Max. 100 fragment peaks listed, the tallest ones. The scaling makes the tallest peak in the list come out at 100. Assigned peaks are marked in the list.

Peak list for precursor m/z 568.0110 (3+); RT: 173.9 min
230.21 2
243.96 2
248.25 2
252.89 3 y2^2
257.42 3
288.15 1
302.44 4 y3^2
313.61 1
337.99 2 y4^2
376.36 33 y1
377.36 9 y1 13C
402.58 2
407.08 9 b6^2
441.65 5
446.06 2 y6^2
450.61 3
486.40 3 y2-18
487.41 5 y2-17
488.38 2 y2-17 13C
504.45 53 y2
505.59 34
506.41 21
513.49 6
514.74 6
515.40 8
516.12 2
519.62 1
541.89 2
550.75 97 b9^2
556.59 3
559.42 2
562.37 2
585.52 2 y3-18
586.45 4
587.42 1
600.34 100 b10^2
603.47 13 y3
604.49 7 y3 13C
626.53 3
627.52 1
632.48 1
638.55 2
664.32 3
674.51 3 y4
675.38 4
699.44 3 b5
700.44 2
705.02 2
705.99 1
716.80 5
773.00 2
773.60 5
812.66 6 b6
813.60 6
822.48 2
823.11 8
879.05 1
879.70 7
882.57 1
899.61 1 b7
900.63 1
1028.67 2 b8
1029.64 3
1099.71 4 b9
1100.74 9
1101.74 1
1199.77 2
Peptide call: [+229.1629]-LGADLLSEAVQK[+229.1629]
Conf.: 99%
Chemical formula: C70[13C]8H134N16[15N]2O23 | Error: +2.0 ppm | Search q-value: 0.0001 | Protein: Probable ATP-dependent RNA helicase DDX59 (DDX59, Q5T1V6) | Organism: Homo sapiens | Observed mass: 1701.011 Da | Order not fixed by the main ion series: L1-L5

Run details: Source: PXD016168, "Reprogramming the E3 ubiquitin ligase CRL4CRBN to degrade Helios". Source species: Homo sapiens. The sample: run type: fraction series; strain: Jurkat; material: cells; health: T-cell acute lymphoblastic leukemia cell line; time: 4 hours; tmt channels: vehicle (DMSO) x3, ALV1 1 µM, ALV2 1 µM; fraction: 19. Protease for the digest: trypsin. Fragmentation was carried out by CID, with Orbitrap Fusion Lumos as the instrument. Fragment masses are of low resolution, good to about 0.5 m/z.